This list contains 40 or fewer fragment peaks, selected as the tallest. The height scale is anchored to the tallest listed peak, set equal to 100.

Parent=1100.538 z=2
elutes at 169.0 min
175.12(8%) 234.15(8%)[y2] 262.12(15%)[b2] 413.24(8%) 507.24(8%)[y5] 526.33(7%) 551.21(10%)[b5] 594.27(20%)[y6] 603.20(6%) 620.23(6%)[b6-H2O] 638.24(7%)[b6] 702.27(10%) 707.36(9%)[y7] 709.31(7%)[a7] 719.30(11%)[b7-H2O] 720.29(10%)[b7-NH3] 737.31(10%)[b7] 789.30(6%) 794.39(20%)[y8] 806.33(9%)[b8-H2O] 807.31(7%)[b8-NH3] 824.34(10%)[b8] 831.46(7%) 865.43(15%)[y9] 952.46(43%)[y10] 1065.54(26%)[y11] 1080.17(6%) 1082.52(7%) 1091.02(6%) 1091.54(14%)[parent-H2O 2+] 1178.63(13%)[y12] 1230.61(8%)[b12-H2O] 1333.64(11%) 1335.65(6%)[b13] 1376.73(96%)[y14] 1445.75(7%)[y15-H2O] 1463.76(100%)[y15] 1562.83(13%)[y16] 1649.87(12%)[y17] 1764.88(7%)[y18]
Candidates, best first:
* FNSSDSVSPTLLSASLSSADSK - 99%
PTMs: none
Bonds covered: 15 of 21
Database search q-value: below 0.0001

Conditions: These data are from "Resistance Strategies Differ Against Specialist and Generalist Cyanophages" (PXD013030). Recorded for this sample: organism: Synechococcus; treatment: cyanophage infection. Enzymatic digestion was performed using trypsin. Acquisition details: instrument Q Exactive, fragmentation HCD.